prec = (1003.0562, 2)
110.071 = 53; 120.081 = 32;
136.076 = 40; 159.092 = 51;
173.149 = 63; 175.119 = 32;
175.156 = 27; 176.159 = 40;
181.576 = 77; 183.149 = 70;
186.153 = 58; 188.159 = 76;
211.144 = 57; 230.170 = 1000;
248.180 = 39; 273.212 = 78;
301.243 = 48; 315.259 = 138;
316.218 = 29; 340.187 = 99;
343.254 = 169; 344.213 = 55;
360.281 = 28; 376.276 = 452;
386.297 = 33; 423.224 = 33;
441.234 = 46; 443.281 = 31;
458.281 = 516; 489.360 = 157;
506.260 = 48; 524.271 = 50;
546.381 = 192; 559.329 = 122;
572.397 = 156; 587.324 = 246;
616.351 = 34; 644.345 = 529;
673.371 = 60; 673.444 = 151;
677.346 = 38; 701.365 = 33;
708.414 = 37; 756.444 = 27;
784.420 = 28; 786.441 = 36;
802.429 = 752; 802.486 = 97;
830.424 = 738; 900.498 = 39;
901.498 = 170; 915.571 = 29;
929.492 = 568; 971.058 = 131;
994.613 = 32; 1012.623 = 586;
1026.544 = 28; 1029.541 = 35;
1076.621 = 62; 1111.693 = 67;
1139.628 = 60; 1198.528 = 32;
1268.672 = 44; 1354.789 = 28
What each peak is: y1 +K(tmt) (376.276); y2 +I (489.360); y7 (1076.621); b1 +(tmt)-L (343.254); b2 +D (458.281); b3 +E (587.324); b4 +G (644.345); b5 +W (830.424); b6 +V (929.492); b7 +P (1026.544); b8 +L (1139.628); b9 +E (1268.672); y3-CH4SO (572.397); y4-CH4SO (673.444); y5-CH4SO (802.486); y6-CH4SO (915.571); y7-CH4SO (1012.623); y8-CH4SO (1111.693); y10-CH4SO (1354.789); a1 (315.259); a3 (559.329); a4 (616.351); a5 (802.429); a6 (901.498); precursor-CH4SO++ (971.058); PL-CO internal (183.149); PL internal (211.144); PLE internal (340.187); PLET internal (441.234); W immonium (159.092); intact tag (230.170)
Peptide candidates:
#1 (tmt)-LDEGWVPLETM(ox)IK(tmt) (99%)
PTMs: a TMT 6/10/11-plex tag on the N-terminus, oxidation on M11 and a TMT 6/10/11-plex tag on K13; Elemental formula: C86[13C]8H151N17[15N]2O26S; Calculated monoisotopic mass: 2004.1007 Da; Precursor mass error: -1.4 ppm; Matched intensity: 83%; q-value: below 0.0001; Protein: Lupus La protein homolog (Ssb, P32067); Protein positions: 42-54; Organism: Mus musculus; Precursor neutral mass: 2004.098 Da; Order taken from the database: T10-M11

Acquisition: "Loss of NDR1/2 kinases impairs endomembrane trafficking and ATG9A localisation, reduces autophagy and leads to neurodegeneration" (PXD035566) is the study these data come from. This one is from Mus musculus. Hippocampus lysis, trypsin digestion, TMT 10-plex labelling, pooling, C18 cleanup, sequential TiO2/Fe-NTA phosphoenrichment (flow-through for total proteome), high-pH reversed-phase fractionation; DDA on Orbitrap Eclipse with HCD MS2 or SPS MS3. Sample details: strain: C57BL/6J background; material: hippocampus; time: postnatal day 20; extract: total proteome (phospho-enrichment flow-through), high-pH reversed-phase fraction; tmt mix: 5 control and 5 Ndr1/2 double knockout hippocampi; fraction: high-pH fraction 4. Digestion protease: trypsin. Instrument: Orbitrap Eclipse, HCD.